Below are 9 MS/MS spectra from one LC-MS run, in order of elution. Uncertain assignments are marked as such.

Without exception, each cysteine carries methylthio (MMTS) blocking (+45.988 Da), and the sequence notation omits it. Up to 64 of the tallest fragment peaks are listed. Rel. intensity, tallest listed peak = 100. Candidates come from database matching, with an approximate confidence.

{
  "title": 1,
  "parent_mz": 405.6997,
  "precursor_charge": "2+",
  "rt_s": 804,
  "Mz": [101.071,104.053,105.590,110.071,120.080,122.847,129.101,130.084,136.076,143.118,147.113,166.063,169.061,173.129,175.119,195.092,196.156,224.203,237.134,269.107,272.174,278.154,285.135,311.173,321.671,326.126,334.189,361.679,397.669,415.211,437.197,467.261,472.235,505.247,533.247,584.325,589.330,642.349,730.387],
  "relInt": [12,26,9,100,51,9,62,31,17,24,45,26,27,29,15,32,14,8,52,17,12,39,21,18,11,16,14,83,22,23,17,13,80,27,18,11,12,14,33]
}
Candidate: [Gln->pyro-Glu]-QGGLGHMK
Estimated confidence: fairly confident, 85%
PTMs: cyclisation to pyroglutamate on the N-terminus | Chemical formula: C34H55N11O10S | Theoretical neutral mass: 809.3854 Da | Backbone bonds with an ion: 5 of 7 | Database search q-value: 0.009
Fragment annotation: 110.071 (imm. H), 472.235 (y4), 129.101 (y1-H2O), 147.113 (y1), 278.154 (y2), 130.084 (y1-NH3), 169.061 (b2), 104.053 (imm. M), 415.211 (y3), 533.247 (b6), 326.126 (int(GHM)), 101.071 (imm. Q), 321.671 (y6(2+))

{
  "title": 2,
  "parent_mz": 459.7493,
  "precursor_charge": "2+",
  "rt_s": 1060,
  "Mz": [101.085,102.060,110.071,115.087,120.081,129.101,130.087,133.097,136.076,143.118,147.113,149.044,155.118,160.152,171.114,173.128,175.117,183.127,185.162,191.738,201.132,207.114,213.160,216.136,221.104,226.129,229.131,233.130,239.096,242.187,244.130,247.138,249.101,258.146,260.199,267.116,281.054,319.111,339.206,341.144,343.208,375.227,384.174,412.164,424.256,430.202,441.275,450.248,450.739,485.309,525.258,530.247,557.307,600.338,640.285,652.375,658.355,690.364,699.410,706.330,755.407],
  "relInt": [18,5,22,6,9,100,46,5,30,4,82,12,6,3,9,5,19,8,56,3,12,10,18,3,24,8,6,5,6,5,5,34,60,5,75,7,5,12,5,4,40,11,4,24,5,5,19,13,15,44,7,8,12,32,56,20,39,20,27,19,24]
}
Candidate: none found

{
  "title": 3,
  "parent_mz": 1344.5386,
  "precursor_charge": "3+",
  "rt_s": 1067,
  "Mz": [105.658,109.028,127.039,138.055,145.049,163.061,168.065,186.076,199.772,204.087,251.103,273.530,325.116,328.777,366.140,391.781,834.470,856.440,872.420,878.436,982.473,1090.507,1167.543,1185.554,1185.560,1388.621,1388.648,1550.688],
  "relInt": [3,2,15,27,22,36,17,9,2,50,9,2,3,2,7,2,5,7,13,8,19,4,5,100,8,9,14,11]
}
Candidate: unidentified

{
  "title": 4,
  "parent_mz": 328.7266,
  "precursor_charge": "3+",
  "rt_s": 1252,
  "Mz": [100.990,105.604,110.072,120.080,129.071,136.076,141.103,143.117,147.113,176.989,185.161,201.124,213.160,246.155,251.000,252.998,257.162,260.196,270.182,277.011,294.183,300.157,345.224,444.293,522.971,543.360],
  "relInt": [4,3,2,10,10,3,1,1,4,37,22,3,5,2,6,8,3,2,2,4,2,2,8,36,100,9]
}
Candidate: no reliable match

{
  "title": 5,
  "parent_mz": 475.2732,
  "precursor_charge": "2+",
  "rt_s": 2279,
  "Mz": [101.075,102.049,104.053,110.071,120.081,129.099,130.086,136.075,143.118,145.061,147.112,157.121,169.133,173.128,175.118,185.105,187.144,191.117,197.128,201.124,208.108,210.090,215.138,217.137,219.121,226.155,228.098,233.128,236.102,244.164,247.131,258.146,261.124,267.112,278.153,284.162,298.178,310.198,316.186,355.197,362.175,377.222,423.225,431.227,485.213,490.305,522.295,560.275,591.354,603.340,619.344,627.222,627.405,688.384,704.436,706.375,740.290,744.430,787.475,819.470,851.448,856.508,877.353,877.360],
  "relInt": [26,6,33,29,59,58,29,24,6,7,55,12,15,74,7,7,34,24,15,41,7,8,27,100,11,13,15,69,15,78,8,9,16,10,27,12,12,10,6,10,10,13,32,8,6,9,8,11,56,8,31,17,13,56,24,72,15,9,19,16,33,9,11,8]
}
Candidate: GSTITLVMK
Estimated confidence: confident, 98%
PTMs: none | Chemical formula: C41H76N10O13S | Theoretical neutral mass: 948.5314 Da | Backbone bonds with an ion: 7 of 8 | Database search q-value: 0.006
Fragment annotation: 591.354 (y5), 147.112 (y1), 104.053 (imm. M), 130.086 (y1-NH3), 278.153 (y2), 704.436 (y6), 787.475 (y7-H2O), 261.124 (y2-NH3), 228.098 (b3-H2O), 377.222 (y3), 490.305 (y4), 145.061 (b2)
Likely interfering peptide: MISPVFEK/2 at m/z 475.75, with 423.225 (y3), 522.295 (y4), 619.344 (y5), 706.375 (y6)

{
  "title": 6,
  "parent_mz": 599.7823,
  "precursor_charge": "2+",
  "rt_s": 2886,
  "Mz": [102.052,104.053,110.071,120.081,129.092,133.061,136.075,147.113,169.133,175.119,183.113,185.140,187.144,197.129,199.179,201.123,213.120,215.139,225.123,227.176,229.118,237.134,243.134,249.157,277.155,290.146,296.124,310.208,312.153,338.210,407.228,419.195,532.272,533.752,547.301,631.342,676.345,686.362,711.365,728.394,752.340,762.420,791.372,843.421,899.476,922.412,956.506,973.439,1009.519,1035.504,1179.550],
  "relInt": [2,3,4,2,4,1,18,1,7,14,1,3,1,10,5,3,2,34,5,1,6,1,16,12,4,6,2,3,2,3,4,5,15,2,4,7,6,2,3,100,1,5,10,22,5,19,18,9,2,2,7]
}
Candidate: YLMDEGAMLR
Estimated confidence: fairly confident, 95%
PTMs: none | Chemical formula: C51H83N13O16S2 | Theoretical neutral mass: 1197.5522 Da | Backbone bonds with an ion: 6 of 9 | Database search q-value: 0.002 | From protein: UDP-glucose 6-dehydrogenase (EOD39_6744, A0A444U956)
Fragment annotation: 922.412 (y8), 136.075 (imm. Y), 175.119 (y1), 249.157 (a2), 791.372 (y7), 676.345 (y6), 547.301 (y5), 277.155 (b2), 104.053 (imm. M), 1035.504 (y9)

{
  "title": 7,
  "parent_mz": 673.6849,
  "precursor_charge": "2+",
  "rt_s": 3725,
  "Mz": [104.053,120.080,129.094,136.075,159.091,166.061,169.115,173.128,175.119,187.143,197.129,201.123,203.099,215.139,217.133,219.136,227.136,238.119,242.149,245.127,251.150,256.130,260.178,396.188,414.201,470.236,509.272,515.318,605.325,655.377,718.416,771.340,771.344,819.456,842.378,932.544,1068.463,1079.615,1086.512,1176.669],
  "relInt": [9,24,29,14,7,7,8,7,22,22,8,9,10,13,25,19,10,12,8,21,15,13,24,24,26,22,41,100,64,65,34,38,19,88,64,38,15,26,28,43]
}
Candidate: unidentified
Seems to contain ions of: IHYENNAPFLTITDITR/3 at m/z 673.35, with 175.119 (y1), 251.150 (b2), 605.325 (y5), 771.340 (b6), 819.456 (y7), 842.378 (b7), 932.544 (y8), 1079.615 (y9), 1176.669 (y10)

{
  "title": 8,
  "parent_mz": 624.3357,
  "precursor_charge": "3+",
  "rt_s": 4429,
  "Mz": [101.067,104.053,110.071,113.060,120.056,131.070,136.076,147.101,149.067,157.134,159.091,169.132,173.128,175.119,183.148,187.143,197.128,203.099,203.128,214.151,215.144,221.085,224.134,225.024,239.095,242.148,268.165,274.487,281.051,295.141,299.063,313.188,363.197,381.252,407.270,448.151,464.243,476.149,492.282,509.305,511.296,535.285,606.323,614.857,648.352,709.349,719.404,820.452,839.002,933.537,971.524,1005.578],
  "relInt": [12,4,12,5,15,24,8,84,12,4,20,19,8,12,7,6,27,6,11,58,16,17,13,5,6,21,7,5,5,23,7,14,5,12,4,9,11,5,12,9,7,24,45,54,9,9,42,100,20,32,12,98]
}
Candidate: unknown
Seems to contain ions of: QIAITLAATSTR/2 at m/z 623.36, with 175.119 (y1), 242.148 (b2), 313.188 (b3), 363.197 (y3), 464.243 (y4), 535.285 (y5), 606.323 (y6), 719.404 (y7), 820.452 (y8), 933.537 (y9)

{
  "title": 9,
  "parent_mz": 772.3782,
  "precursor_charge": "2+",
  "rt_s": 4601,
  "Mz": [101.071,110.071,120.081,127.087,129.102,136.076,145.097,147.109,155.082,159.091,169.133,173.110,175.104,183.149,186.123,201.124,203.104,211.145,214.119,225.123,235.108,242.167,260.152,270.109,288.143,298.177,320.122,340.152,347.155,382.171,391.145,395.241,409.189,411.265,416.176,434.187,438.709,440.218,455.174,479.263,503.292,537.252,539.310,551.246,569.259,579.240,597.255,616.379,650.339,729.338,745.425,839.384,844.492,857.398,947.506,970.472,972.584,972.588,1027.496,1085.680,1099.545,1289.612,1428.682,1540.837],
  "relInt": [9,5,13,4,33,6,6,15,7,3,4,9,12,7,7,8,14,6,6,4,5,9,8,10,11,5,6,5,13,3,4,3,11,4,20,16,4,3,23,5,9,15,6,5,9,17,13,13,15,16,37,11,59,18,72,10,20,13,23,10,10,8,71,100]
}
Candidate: no reliable match

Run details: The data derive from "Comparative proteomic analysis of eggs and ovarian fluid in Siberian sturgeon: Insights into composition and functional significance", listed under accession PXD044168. The sample analysed here came from Acipenser baerii. Comparative proteomic study of eggs and ovarian fluid collected from the same five hormonally stimulated Siberian sturgeon females in the spawning season. The aim was to characterise the protein composition of both materials and identify differentially abundant proteins and their functions. Digestion enzyme: trypsin. Run on Orbitrap Exploris 480.